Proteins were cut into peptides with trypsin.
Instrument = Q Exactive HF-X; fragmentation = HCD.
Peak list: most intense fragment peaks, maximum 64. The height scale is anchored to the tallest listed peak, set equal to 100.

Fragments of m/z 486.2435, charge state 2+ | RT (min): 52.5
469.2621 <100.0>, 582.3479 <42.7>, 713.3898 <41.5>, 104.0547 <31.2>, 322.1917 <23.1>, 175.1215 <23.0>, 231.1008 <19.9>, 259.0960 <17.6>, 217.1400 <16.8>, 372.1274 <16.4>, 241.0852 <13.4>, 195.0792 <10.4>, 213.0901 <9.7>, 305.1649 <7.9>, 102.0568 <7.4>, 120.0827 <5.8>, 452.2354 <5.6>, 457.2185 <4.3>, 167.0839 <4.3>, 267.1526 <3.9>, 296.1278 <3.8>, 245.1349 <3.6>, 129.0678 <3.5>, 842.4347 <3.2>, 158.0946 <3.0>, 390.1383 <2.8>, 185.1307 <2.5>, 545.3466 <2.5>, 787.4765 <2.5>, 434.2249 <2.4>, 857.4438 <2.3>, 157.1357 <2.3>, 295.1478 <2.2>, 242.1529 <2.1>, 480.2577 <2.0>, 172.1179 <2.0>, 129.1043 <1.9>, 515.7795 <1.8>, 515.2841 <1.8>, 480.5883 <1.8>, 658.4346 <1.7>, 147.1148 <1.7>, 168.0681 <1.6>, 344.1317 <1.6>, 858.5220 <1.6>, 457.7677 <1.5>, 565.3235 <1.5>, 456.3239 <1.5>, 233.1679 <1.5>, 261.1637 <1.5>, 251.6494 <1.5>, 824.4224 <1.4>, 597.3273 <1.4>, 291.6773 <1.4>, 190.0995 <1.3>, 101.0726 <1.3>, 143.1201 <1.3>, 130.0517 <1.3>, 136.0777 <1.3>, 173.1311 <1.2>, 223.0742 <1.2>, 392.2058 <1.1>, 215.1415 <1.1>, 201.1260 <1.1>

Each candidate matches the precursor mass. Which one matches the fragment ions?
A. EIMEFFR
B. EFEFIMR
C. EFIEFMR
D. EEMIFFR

Option D: EEMIFFR.

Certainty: 0.99
Peak identities: 469.26 is y3, 582.35 is y4, 713.39 is y5, 104.05 is immonium M, 322.19 is y2, 175.12 is y1, 231.10 is a2, 259.10 is b2, 217.14 is MI-CO internal, 372.13 is b3-H2O, 241.09 is b2-H2O, 305.16 is y2-NH3, 102.06 is a1, 120.08 is immonium F, 452.24 is y3-NH3, 267.15 is FF-CO internal, 245.13 is MI internal, 842.43 is y6, 158.09 is y1-NH3, 390.14 is b3, 295.15 is FF internal, 565.32 is y4-NH3, 233.17 is IF-CO internal, 261.16 is IF internal, 824.42 is y6-H2O, 291.68 is y4++, 392.21 is MIF internal